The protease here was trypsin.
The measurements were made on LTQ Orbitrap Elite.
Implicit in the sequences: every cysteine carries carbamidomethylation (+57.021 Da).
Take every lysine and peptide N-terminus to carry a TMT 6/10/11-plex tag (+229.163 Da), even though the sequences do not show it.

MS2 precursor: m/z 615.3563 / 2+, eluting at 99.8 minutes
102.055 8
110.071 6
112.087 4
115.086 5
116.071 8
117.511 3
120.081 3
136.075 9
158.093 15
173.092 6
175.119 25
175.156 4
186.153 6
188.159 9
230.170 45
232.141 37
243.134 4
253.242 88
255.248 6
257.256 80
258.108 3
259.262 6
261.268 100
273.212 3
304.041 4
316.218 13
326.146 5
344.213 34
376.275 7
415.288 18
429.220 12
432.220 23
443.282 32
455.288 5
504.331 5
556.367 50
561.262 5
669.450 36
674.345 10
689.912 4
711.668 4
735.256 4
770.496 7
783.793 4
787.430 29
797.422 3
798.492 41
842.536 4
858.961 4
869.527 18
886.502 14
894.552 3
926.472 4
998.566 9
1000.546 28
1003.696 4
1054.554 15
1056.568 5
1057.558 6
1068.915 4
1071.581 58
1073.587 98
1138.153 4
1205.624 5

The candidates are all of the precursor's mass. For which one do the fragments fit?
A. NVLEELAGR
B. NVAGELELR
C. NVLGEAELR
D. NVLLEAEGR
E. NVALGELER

D - NVLLEAEGR.

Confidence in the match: very strong
Peak annotations: [(102.055, "immonium E"), (112.087, "immonium R-NH3"), (158.093, "y1-NH3"), (175.119, "y1"), (230.170, "intact tag"), (232.141, "y2"), (258.108, "internal AEG"), (316.218, "a1"), (344.213, "b1"), (415.288, "a2"), (432.220, "y4"), (443.282, "b2"), (455.288, "internal VLLE"), (556.367, "b3"), (561.262, "y5"), (669.450, "b4"), (674.345, "y6"), (770.496, "a5"), (787.430, "y7"), (798.492, "b5"), (869.527, "b6"), (886.502, "y8"), (998.566, "b7")]